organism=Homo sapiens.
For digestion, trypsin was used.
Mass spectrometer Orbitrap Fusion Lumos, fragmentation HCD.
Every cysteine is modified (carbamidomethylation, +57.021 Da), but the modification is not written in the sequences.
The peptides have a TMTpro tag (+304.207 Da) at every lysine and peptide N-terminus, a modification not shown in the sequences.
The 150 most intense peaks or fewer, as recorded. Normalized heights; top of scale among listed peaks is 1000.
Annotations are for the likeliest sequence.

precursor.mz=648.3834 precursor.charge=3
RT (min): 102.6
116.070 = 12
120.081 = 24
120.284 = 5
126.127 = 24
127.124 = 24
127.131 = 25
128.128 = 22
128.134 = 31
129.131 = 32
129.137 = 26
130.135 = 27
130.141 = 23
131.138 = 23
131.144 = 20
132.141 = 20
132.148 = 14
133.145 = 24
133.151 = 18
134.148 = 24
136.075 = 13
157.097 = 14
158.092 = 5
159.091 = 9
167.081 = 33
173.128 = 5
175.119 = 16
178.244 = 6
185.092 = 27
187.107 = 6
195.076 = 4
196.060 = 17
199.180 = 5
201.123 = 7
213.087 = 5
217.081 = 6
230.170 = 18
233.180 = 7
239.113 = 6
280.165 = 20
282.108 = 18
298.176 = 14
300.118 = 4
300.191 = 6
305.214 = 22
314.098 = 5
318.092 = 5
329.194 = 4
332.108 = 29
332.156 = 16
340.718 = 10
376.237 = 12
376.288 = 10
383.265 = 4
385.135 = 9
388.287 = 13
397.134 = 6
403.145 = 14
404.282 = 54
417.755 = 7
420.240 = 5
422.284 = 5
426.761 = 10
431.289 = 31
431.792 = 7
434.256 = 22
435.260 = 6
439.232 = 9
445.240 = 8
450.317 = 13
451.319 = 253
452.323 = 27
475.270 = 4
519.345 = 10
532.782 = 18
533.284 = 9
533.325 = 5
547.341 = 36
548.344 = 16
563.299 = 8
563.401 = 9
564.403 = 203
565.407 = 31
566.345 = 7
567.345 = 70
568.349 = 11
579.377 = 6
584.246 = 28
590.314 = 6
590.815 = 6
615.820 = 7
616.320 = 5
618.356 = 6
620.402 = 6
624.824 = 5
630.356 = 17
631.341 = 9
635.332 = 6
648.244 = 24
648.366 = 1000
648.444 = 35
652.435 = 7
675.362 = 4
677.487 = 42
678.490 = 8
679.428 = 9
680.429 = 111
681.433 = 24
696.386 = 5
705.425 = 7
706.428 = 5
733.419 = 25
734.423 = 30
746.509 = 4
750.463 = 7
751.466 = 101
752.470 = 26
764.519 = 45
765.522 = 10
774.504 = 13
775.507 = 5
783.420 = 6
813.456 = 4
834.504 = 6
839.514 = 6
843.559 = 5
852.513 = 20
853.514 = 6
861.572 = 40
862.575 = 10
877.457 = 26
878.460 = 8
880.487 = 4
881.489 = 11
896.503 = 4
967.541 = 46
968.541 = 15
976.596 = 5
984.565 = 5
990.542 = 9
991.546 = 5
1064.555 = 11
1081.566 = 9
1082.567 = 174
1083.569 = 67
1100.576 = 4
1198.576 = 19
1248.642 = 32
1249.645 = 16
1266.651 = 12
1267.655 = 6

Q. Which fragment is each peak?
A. 451.319 y1; 564.403 y2; 677.487 y3; 764.519 y4; 861.572 y5; 431.289 y5++; 976.596 y6; 404.282 b1; 567.345 b2; 680.429 b3; 751.466 b4; 852.513 b5; 967.541 b6; 1082.567 b7; 1266.651 b9; 746.509 y4-H2O; 843.559 y5-H2O; 422.284 y5-H2O++; 834.504 b5-H2O; 1064.555 b7-H2O; 1248.642 b9-H2O; 376.288 a1; 652.435 a3; 157.097 int. PS-CO; 167.081 int. PS-H2O; 173.128 int. SL-CO; 185.092 int. PS; 201.123 int. SL; 213.087 int. DP; 217.081 int. TD; 280.165 int. PSL-H2O; 282.108 int. DPS-H2O; 298.176 int. PSL; 300.118 int. DPS; 314.098 int. TDD-H2O; 332.108 int. TDD; 403.145 int. ATDD; 136.075 imm Y; 305.214 cleaved tag; 126.127 reporter; 127.124 reporter; 127.131 reporter; 128.128 reporter; 128.134 reporter; 129.131 reporter; 129.137 reporter; 130.135 reporter; 130.141 reporter; 131.138 reporter; 131.144 reporter; 132.141 reporter; 132.148 reporter; 133.145 reporter; 133.151 reporter; 134.148 reporter; 431.792 y5++ 13C; 452.323 y1 13C; 565.407 y2 13C; 568.349 b2 13C; 678.490 y3 13C; 681.433 b3 13C; 752.470 b4 13C; 765.522 y4 13C; 853.514 b5 13C; 862.575 y5 13C; 968.541 b6 13C; 1083.569 b7 13C; 1249.645 b9-H2O 13C; 1267.655 b9 13C

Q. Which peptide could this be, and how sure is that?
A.
#1 VYLATDDPSLLK | near certain

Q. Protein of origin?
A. Alpha-(1,6)-fucosyltransferase (FUT8, Q9BYC5), residues 404 to 415.